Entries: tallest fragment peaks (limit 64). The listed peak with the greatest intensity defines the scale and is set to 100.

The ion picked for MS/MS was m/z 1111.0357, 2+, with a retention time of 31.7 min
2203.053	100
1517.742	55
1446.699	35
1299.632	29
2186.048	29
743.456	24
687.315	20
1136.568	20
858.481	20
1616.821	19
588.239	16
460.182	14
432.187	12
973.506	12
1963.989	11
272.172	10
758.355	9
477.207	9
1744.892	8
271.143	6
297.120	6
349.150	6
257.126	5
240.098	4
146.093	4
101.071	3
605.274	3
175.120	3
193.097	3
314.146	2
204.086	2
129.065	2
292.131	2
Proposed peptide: QQGYQVAFYYDDKTNKPR
How sure: almost certain, 99%
Modified residues: none
Calculated monoisotopic mass: 2220.0600 Da
Mass error: -1.4 ppm
Share of listed intensity explained: 66%
Bond coverage: 13 of 17
Residues whose order the peaks leave open: K13-K16
Assigned peaks:
2203.053	100 ?
1517.742	55 y12
1446.699	35 y11
1299.632	29 y10
2186.048	29 ?
743.456	24 y6
687.315	20 b6-NH3
1136.568	20 y9
858.481	20 y7
1616.821	19 y13
588.239	16 b5-NH3
460.182	14 b4-NH3
432.187	12 ?
973.506	12 y8
1963.989	11 ?
272.172	10 y2
758.355	9 b7-NH3
477.207	9 b4
1744.892	8 y14
271.143	6 ?
297.120	6 b3-NH3
349.150	6 internal-QGY
257.126	5 b2
240.098	4 b2-NH3
146.093	4 ?
101.071	3 a1
605.274	3 b5
175.120	3 y1
193.097	3 ?
314.146	2 b3
204.086	2 ?
129.065	2 ?
292.131	2 internal-YQ

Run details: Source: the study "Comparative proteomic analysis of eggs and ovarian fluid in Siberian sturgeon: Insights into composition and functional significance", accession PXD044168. The biological material was derived from Acipenser baerii. The digestion used trypsin. Acquisition instrument: Orbitrap Exploris 480.